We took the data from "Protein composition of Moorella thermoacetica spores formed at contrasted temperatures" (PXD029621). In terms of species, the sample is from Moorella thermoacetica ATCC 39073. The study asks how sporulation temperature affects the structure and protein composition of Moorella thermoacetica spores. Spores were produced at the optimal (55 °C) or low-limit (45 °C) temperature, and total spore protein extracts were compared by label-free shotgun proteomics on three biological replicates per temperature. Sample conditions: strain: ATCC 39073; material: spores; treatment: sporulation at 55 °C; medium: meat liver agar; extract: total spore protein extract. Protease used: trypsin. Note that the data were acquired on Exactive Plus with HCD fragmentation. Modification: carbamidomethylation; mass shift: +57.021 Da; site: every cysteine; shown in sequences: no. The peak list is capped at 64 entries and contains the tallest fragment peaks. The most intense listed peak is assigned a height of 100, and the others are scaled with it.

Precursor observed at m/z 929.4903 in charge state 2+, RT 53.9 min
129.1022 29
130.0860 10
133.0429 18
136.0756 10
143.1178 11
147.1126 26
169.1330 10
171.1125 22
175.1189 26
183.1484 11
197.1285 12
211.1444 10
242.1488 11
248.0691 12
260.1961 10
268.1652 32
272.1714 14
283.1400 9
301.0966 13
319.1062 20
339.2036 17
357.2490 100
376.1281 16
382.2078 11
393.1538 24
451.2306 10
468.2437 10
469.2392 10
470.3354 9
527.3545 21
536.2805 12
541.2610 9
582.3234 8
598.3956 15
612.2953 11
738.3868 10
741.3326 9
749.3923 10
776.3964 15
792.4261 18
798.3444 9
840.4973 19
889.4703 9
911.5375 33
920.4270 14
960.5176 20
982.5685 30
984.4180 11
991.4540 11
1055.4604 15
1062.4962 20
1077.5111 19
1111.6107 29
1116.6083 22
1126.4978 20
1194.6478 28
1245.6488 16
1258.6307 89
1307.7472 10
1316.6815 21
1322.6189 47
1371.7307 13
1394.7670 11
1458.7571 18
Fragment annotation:
147.1126,y1
260.1961,y2
357.2490,y3
470.3354,y4
527.3545,y5
598.3956,y6
840.4973,y8
911.5375,y9
982.5685,y10
1111.6107,y11
1258.6307,y12
1371.7307,y13
1458.7571,y14
171.1125,b2
242.1488,b3
129.1022,y1-H2O
130.0860,y1-NH3
1194.6478,y12-CH4SO
1394.7670,y14-CH4SO
382.2078,b5-H2O
469.2392,b6-H2O
582.3234,b7-H2O
143.1178,a2
183.1484,LP-CO internal
211.1444,LP internal
268.1652,GLP internal
339.2036,AGLP internal
Proposed peptide: VAAGTSIM(ox)EAANQAGLPLK (prob. 0.99)
Modified residues: oxidation on M8; Theoretical neutral mass: 1856.9666 Da; Bonds covered: 15 of 18; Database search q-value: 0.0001